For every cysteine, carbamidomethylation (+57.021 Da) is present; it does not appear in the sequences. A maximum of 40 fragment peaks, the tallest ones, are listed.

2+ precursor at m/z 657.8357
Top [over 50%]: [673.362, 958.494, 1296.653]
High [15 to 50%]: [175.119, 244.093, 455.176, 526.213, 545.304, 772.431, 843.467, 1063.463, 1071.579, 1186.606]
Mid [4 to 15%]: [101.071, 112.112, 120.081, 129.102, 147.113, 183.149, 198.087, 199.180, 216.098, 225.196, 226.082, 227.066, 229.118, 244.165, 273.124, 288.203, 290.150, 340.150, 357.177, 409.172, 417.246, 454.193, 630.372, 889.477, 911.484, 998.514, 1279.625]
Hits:
#1 QDLDAVQQELR - 0.99
Modifications: none
Molecular formula: C54H91N17O21
Monoisotopic mass: 1313.6575 Da
Bond coverage: 10 of 10
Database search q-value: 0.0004
Precursor neutral mass: 1313.657 Da
Stretches of unproven order: none
Ions assigned: a1 101.071 | y1 175.119 | a2 216.098 | b2-H2O 226.082 | b2-NH3 227.066 | internal DL 229.118 | b2 244.093 | y2 288.203 | b3-NH3 340.150 | b3 357.177 | y3 417.246 | b4-H2O 454.193 | b4-NH3 455.176 | b5-NH3 526.213 | y4 545.304 | y5 673.362 | y6 772.431 | y7 843.467 | y8 958.494 | y9 1071.579 | y10 1186.606

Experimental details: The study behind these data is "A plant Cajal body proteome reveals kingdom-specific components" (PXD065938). The sample derives from Nicotiana benthamiana. Conditions of this sample: material: leaf nuclear fractions and isolated Cajal bodies; extract: fluorescence-activated sorted nuclei and particles, crosslink reversed; method: label-free, Orbitrap Exploris 480, top20 HCD; pooled peak list. Peptides were produced with trypsin as the protease. Fragments with a clear isotope pattern were recalculated as singly charged ions.